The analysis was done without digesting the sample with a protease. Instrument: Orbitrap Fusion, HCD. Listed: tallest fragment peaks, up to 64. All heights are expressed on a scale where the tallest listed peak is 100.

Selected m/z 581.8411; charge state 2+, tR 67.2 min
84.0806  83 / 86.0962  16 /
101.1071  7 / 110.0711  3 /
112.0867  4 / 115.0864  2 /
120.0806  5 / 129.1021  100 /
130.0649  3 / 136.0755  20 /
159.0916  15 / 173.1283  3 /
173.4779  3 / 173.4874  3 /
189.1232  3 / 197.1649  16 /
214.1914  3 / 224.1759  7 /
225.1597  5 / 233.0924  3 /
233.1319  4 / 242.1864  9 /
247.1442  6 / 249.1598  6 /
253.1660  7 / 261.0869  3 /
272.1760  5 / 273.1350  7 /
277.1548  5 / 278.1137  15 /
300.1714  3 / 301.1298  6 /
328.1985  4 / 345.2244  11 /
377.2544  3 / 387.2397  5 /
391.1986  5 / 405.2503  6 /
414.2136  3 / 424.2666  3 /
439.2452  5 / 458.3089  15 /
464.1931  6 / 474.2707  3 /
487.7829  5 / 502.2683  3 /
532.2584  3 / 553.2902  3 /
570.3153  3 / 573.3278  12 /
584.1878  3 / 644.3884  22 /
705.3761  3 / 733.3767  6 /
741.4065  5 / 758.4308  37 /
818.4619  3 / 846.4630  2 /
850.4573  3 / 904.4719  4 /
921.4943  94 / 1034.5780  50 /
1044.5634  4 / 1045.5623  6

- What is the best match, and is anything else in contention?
  1. KLYNWLRVA - 0.99

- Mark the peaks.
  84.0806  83 [immonium K-NH3] / 86.0962  16 [immonium L/I] /
101.1071  7 [a1] / 110.0711  3 [?] /
112.0867  4 [immonium R-NH3] / 115.0864  2 [?] /
120.0806  5 [?] / 129.1021  100 [?] /
130.0649  3 [?] / 136.0755  20 [immonium Y] /
159.0916  15 [immonium W] / 173.1283  3 [?] /
173.4779  3 [?] / 173.4874  3 [?] /
189.1232  3 [y2] / 197.1649  16 [?] /
214.1914  3 [a2] / 224.1759  7 [b2-H2O] /
225.1597  5 [b2-NH3] / 233.0924  3 [?] /
233.1319  4 [?] / 242.1864  9 [b2] /
247.1442  6 [?] / 249.1598  6 [internal LY-CO] /
253.1660  7 [?] / 261.0869  3 [?] /
272.1760  5 [internal WL-CO] / 273.1350  7 [internal NW-CO] /
277.1548  5 [internal LY] / 278.1137  15 [internal YN] /
300.1714  3 [internal WL] / 301.1298  6 [internal NW] /
328.1985  4 [y3-NH3] / 345.2244  11 [y3] /
377.2544  3 [a3] / 387.2397  5 [b3-H2O] /
391.1986  5 [internal LYN] / 405.2503  6 [b3] /
414.2136  3 [internal NWL] / 424.2666  3 [?] /
439.2452  5 [?] / 458.3089  15 [y4] /
464.1931  6 [internal YNW] / 474.2707  3 [?] /
487.7829  5 [b7(2+)] / 502.2683  3 [b4-NH3] /
532.2584  3 [?] / 553.2902  3 [?] /
570.3153  3 [internal NWLR] / 573.3278  12 [parent-NH3(2+)] /
584.1878  3 [?] / 644.3884  22 [y5] /
705.3761  3 [b5] / 733.3767  6 [?] /
741.4065  5 [y6-NH3] / 758.4308  37 [y6] /
818.4619  3 [b6] / 846.4630  2 [?] /
850.4573  3 [?] / 904.4719  4 [y7-NH3] /
921.4943  94 [y7] / 1034.5780  50 [y8] /
1044.5634  4 [?] / 1045.5623  6 [?]